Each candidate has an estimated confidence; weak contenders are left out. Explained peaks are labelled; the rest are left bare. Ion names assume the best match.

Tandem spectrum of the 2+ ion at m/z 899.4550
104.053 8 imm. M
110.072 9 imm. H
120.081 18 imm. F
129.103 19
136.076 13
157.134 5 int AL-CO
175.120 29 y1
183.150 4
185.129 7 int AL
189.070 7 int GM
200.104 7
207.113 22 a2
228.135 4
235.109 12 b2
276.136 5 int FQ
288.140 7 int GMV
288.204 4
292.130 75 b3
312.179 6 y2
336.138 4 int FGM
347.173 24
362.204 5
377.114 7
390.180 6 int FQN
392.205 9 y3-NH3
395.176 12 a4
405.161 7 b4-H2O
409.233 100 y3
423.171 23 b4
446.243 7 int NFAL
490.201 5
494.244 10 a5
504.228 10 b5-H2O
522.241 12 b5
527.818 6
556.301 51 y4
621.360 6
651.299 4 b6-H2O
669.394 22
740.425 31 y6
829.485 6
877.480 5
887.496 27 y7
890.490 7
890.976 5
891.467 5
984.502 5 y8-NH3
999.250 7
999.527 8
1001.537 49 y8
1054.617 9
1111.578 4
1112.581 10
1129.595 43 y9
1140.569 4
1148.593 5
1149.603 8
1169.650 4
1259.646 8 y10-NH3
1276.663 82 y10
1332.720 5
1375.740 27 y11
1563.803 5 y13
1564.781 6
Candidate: SFGMVFQNFALFPHR
Estimated probability: 0.99
Monoisotopic mass: 1796.8821 Da; Error: +7.4 ppm; Intensity explained: 77%; Bond coverage: 12 of 14; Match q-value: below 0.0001; Species: Nitratidesulfovibrio vulgaris

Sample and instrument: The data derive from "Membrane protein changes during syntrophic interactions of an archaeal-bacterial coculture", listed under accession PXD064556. Species listed for the study: Nitratidesulfovibrio vulgaris str. Hildenborough and Methanococcus maripaludis S2. The sample: material: whole cells; medium: CCMA medium, anaerobic, 37 °C; time: stationary phase. The proteins underwent trypsin digestion. Spectra were recorded on Orbitrap Exploris 480 using HCD fragmentation.